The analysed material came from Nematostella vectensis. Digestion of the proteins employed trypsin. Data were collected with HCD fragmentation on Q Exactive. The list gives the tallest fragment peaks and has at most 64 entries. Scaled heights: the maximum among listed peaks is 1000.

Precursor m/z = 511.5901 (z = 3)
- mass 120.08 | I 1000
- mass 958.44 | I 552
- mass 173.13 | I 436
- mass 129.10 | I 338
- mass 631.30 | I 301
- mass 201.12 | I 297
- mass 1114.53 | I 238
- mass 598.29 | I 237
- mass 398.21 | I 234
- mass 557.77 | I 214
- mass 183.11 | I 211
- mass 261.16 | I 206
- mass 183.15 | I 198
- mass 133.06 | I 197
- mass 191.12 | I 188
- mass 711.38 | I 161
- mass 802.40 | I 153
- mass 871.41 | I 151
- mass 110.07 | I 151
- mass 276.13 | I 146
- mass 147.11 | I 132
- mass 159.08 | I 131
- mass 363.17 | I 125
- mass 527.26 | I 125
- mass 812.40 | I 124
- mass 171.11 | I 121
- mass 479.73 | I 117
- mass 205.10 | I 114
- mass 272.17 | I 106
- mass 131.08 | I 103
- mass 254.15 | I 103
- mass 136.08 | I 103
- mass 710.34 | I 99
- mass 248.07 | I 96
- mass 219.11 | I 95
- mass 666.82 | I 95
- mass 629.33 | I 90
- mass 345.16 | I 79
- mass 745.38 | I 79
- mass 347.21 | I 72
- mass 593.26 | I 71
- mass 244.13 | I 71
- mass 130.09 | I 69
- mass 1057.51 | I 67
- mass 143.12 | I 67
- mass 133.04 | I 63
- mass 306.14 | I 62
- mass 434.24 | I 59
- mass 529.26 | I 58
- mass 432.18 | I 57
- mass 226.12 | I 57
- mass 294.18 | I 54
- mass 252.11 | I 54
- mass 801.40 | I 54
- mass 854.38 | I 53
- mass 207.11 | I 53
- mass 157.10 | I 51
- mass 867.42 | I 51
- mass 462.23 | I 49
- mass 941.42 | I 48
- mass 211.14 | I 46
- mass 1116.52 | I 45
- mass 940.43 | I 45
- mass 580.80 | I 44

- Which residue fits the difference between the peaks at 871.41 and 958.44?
  With a residue mass of 87.03, serine (S) matches the gap of 87.03.

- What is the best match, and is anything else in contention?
  ISAFGVSC[Carbamidomethyl]LAEHNK
Estimated probability: 99%

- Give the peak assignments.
  147.11: y1 +K, 261.16: y2 +N, 131.08: y2^2+, 398.21: y3 +H, 527.26: y4 +E, 598.29: y5 +A, 711.38: y6 +L, 871.41: y7 +C[Carbamidomethyl], 958.44: y8 +S, 479.73: y8^2+, 1057.51: y9 +V, 529.26: y9^2+, 1114.53: y10 +G, 557.77: y10^2+, 631.30: y11^2+ +F, 666.82: y12^2+ +A, 710.34: y13^2+ +S, 201.12: b2 +IS, 129.10: y1-18, 130.09: y1-17, 244.13: y2-17, 854.38: y7-17, 940.43: y8-18, 941.42: y8-17, 183.11: b2-18, 254.15: b3-18, 173.13: a2, 157.10: internal GV, 159.08: internal SA, 191.12: internal AF-28, 205.10: internal FG, 219.11: internal AF, 248.07: internal SC[Carbamidomethyl], 252.11: internal HN, 276.13: internal AFG, 306.14: internal SAF, 363.17: internal SAFG, 110.07: imm H, 120.08: imm F, 133.04: imm C(cam)

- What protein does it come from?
  SCP domain-containing protein (NEMVEDRAFT_v1g207413, A7S661), residues 24 to 37.